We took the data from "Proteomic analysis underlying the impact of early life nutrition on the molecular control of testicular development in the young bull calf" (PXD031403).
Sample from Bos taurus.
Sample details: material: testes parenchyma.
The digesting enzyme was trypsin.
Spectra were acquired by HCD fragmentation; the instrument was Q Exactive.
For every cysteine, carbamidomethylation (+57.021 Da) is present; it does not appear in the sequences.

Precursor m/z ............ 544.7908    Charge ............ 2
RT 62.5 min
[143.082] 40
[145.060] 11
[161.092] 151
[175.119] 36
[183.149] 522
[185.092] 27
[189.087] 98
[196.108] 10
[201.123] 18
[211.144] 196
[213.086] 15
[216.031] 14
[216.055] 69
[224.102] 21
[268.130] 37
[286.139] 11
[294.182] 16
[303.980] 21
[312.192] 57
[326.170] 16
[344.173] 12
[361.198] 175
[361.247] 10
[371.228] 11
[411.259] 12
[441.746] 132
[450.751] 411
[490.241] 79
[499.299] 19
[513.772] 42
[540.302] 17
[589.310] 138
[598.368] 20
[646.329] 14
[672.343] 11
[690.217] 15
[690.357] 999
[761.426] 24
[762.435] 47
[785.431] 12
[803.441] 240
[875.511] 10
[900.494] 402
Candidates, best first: {"TSPITVEWR": "80%", "TSPLTVEWR": "20%"}
Mass alone cannot separate the I and L versions.
Measured neutral mass: 1087.567 Da
Peak assignments (best match):
161.092,a2
175.119,y1
183.149,internal PI-CO
185.092,internal SP
189.087,b2
201.123,internal TV
211.144,internal PI
268.130,b3-H2O
286.139,b3
294.182,internal PIT-H2O
312.192,internal PIT
344.173,y2-NH3
361.198,y2
411.259,internal PITV
441.746,y7-H2O++
450.751,y7++
490.241,y3
540.302,internal PITVE
589.310,y4
672.343,y5-H2O
690.357,y5
785.431,y6-H2O
803.441,y6
900.494,y7
Likely co-fragmented peptide: DPIYVGGLPR (2+, m/z 543.80): b2 213.086, b3 326.170, y5 499.299, y6 598.368, y7 761.426